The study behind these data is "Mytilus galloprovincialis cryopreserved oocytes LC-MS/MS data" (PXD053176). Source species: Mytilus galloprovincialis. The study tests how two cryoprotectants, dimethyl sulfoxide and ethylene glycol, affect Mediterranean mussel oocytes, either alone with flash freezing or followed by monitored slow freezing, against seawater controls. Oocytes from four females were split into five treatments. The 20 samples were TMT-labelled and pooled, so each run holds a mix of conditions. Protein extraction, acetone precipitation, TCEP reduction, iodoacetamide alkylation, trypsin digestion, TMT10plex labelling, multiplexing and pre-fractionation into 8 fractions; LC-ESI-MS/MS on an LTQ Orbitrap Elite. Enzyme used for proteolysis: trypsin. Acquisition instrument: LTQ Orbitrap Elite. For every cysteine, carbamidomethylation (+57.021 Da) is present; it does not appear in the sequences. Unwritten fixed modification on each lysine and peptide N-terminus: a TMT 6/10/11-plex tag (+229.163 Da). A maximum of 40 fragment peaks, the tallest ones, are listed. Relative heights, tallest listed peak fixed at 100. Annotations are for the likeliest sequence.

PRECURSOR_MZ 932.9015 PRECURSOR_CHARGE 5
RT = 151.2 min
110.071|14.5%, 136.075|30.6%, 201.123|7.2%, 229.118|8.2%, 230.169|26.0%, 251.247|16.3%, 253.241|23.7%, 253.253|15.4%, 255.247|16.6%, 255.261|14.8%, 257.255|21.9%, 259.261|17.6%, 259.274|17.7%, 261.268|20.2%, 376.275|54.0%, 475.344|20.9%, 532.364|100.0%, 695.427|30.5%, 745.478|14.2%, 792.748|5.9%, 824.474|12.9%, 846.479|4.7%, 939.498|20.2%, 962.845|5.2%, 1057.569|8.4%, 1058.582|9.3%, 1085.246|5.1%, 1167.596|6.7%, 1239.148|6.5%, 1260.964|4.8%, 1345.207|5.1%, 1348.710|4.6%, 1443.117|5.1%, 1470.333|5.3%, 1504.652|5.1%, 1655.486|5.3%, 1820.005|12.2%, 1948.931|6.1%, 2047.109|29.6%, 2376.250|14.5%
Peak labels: immonium H (110.071), immonium Y (136.075), internal-EV-28 (201.123), internal-EV (229.118), cleaved tag (230.169), y1 (376.275), y2 (475.344), y3 (532.364), y4 (695.427), b16^3+ (792.748), y5 (824.474), y6 (939.498), b7 (1057.569), y8 (1167.596), b13 (2047.109), b16 (2376.250)
Possible sequences:
* RIQEVSDKFEQIDNQSVVNSHQQLVIDIDEYGVK | 0.90
PTMs: only the fixed ones
Chemical formula: C196[13C]12H334N51[15N]3O66
Calculated monoisotopic mass: 4659.4753 Da
Share of listed intensity explained: 60%
Taxon: Mytilus galloprovincialis
Measured neutral mass: 4659.471 Da
Stretches of unproven order: R1-D7, K8-D13, N14-S16, V17-I26, D27-I28